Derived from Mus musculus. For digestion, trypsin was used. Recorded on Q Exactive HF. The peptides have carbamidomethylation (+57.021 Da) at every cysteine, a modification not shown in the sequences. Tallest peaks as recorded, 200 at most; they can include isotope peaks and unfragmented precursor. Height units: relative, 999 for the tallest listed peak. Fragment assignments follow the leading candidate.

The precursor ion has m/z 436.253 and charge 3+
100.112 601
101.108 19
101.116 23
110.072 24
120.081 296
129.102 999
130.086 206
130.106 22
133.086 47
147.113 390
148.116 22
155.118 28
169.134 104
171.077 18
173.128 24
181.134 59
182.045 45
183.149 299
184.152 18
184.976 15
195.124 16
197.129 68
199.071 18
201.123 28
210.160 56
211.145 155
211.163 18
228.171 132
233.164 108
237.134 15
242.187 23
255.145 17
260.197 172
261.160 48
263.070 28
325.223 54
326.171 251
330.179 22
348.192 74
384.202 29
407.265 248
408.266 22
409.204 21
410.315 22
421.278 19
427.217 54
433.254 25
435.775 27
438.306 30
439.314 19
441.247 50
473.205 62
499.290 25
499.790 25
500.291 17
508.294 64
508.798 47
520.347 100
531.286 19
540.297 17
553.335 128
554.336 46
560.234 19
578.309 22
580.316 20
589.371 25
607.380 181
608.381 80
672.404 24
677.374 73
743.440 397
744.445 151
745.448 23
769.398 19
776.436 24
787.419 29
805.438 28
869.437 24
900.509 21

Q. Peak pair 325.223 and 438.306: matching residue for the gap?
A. A difference of 113.083 is observed; it matches leucine or isoleucine (L/I), residue mass 113.084.

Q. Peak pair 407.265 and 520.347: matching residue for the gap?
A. The interval measures 113.082 and matches leucine or isoleucine (L/I), residue mass 113.084.

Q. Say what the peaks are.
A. 101.108 -> a1; 120.081 -> F immonium; 129.102 -> y1-H2O; 130.086 -> y1-NH3; 130.106 -> y1-H2O 13C; 147.113 -> y1; 148.116 -> y1 13C; 210.160 -> b2-H2O; 211.145 -> b2-NH3; 211.163 -> b2-H2O 13C; 228.171 -> b2; 242.187 -> y2-H2O; 260.197 -> y2; 325.223 -> b3; 326.171 -> internal PLD; 330.179 -> internal SLF-H2O; 348.192 -> internal SLF; 407.265 -> y3; 408.266 -> y3 13C; 410.315 -> a4; 421.278 -> b4-NH3; 438.306 -> b4; 473.205 -> internal PLDM(ox); 508.294 -> y9-CH4SO^2+; 508.798 -> y9-CH4SO^2+ 13C; 520.347 -> y4; 531.286 -> y9-H2O^2+; 540.297 -> y9^2+; 553.335 -> b5; 554.336 -> b5 13C; 560.234 -> internal PLDM(ox)S; 589.371 -> y5-H2O; 607.380 -> y5; 608.381 -> y5 13C; 769.398 -> b7-H2O; 869.437 -> y7

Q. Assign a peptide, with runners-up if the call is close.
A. KVPLDM(ox)SLFLK, 0.99

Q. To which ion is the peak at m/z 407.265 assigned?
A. The m/z 407.265 peak is y3, meaning the last 3 residues (FLK), charge 1+.